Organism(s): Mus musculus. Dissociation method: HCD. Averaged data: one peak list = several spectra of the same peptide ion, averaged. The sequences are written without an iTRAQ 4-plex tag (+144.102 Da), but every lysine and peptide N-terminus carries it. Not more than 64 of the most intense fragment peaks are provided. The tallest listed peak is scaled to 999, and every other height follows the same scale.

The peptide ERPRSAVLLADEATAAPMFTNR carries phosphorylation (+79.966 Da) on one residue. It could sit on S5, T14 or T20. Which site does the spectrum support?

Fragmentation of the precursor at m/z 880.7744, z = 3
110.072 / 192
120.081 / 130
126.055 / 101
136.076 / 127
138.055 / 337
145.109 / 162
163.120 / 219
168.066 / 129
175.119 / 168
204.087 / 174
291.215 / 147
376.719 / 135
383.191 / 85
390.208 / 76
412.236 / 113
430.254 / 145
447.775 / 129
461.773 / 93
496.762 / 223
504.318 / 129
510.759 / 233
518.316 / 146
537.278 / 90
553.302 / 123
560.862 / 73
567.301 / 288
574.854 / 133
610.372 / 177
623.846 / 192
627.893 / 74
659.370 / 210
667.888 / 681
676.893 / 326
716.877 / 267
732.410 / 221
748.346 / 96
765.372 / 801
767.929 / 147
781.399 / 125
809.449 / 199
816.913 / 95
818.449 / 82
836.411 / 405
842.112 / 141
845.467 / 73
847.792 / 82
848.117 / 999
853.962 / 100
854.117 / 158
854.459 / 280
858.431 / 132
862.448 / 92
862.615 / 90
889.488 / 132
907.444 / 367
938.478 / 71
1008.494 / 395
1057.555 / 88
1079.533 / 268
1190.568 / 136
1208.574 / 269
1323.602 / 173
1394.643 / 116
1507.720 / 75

S5 accounts for b8^2 at 567.301, y10 at 1079.533 and y11 at 1208.574, which T14 cannot do. The ions y6 at 765.372, y7 at 836.411 and y8 at 907.444 fit S5 and not T20. The modification lies on S5, hence ERPRS(+79.97)AVLLADEATAAPMFTNR.

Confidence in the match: 99%
Fragment ions: {"120.081": "imm(F)", "145.109": "whole tag", "175.119": "y1", "376.719": "b5-H3PO4^2", "383.191": "y6^2", "390.208": "y3", "430.254": "b2", "461.773": "b7-H3PO4^2", "510.759": "b7^2", "518.316": "b8-H3PO4^2", "537.278": "y4", "567.301": "b8^2", "574.854": "b9-H3PO4^2", "610.372": "b10-H3PO4^2", "623.846": "b9^2", "667.888": "b11-H3PO4^2", "716.877": "b11^2", "732.410": "b12-H3PO4^2", "748.346": "y6-NH3", "765.372": "y6", "767.929": "b13-H3PO4^2", "781.399": "b12^2", "816.913": "b13^2", "818.449": "b14-H3PO4^2", "836.411": "y7", "848.117": "precursor-H3PO4^3", "853.962": "b15-H3PO4^2", "858.431": "b14-H2O^2", "889.488": "b16-H3PO4^2", "907.444": "y8", "938.478": "b16^2", "1008.494": "y9", "1079.533": "y10", "1190.568": "y11-H2O", "1208.574": "y11", "1323.602": "y12", "1394.643": "y13", "1507.720": "y14"}